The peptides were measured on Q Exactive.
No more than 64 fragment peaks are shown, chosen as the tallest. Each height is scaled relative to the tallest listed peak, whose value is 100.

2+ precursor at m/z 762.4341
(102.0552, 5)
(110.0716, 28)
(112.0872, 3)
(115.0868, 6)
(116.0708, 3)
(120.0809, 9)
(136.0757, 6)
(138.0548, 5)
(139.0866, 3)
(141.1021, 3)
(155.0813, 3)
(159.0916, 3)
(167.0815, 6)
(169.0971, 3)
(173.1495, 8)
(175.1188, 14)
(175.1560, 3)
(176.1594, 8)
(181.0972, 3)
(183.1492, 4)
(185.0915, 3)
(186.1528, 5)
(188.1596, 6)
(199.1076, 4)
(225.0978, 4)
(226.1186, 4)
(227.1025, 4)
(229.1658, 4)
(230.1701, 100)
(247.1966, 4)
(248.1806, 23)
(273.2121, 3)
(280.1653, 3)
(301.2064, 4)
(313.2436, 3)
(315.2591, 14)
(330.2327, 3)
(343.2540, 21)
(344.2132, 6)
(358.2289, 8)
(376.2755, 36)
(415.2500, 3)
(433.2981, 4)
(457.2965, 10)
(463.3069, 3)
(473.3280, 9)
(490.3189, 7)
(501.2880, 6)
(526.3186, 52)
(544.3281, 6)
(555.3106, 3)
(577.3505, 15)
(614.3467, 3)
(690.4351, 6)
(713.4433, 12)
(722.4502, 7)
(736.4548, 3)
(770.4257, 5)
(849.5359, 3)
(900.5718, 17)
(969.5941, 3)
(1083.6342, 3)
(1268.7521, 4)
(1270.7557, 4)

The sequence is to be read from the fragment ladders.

A precursor at m/z 762.4341 with charge 2+ means a neutral mass of 1522.854 Da.

y ladder as read from the C-terminus, with water plus a proton (19.018) as the base:
y1 376.2755: +357.2577 = K(+229.16)
y2 490.3189: +114.0434 = N
y3 577.3505: +87.0316 = S
y4 690.4351: +113.0846 = L/I
y6 900.5718: +210.1367 = a mass that would fit L/I + P
The last y ion falls 623.29 short of MH+, which corresponds to a gap, left open

The b ions, taken from the N-terminus, build up from a proton (1.007):
b1 343.2540: +342.2467 = L/I with the terminal +229.16
b2 457.2965: +114.0425 = N

Across the two ladders, b 457.2965 to the complement of y 900.5718: 167.00 = S(+79.97)

So far the sequence reads [TMT6plex]-LNS[Phospho]{210.1367}LSNK[TMT6plex], with masses in place of the unread parts. Any L could be I.

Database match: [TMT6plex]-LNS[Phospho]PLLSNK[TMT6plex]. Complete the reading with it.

210.1367 = PL (calculated 210.137)
Calculated mass 1522.853 Da; observed 1522.854 Da.

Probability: 99%
Explained peaks: 376.2755 -> y1+ | 490.3189 -> y2+ | 577.3505 -> y3+ | 690.4351 -> y4+ | 900.5718 -> y6+ | 343.2540 -> b1+ | 457.2965 -> b2+ | 969.5941 -> y7-H3PO4+ | 1083.6342 -> y8-H3PO4+ | 526.3186 -> b3-H3PO4+ | 736.4548 -> b5-H3PO4+ | 849.5359 -> b6-H3PO4+ | 315.2591 -> a1+ | 713.4433 -> p-H3PO4++ | 230.1701 -> cleaved tag